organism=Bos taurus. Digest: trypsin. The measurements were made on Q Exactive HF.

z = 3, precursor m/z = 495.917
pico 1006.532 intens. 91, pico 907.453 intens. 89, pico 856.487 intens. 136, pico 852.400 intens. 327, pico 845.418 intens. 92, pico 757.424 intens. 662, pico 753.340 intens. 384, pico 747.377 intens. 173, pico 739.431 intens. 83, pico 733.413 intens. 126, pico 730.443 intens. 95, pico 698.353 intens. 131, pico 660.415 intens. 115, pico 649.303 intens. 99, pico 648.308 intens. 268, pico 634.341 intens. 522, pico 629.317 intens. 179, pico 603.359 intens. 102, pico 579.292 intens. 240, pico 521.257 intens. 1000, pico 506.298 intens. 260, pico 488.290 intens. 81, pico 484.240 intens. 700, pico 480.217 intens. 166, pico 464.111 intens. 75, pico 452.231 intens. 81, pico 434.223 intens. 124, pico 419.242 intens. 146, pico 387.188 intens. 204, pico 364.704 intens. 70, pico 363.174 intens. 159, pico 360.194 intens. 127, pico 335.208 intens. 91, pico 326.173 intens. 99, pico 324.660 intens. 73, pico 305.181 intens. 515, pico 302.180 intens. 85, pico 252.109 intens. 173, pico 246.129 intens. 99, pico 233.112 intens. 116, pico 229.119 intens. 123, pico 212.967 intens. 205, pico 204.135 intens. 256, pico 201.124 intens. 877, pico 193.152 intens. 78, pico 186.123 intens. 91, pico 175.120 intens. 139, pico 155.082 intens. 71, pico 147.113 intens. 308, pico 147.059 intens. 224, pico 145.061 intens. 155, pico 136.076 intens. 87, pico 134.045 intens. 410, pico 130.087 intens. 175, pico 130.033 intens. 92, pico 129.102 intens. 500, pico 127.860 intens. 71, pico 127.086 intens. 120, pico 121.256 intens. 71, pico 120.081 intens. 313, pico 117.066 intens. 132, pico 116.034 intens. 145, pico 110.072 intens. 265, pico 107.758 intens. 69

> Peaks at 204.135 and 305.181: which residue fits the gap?
A gap of 101.046 fits threonine (T), residue mass 101.048.

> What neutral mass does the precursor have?
Neutral mass = 3 × (m/z − 1.00728) = 1484.729 Da.

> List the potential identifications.
1. DLNHVC(pam)VISETGK	confident

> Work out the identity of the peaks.
521.257 is y5, 201.124 is a2, 634.341 is y6, 305.181 is y3, 129.102 is y1-H2O, 753.340 is b6, 852.400 is b7, 147.113 is y1, 110.072 is H immonium, 204.135 is y2, 579.292 is b5, 629.317 is y11++, 130.087 is y1-NH3, 252.109 is internal NH, 480.217 is b4, 733.413 is y7, 434.223 is y4, 229.119 is b2, 186.123 is y2-H2O, 1006.532 is y9, 907.453 is y8

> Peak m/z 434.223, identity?
Ion y4 is the peak at m/z 434.223: the last 4 residues (ETGK), charge 1+.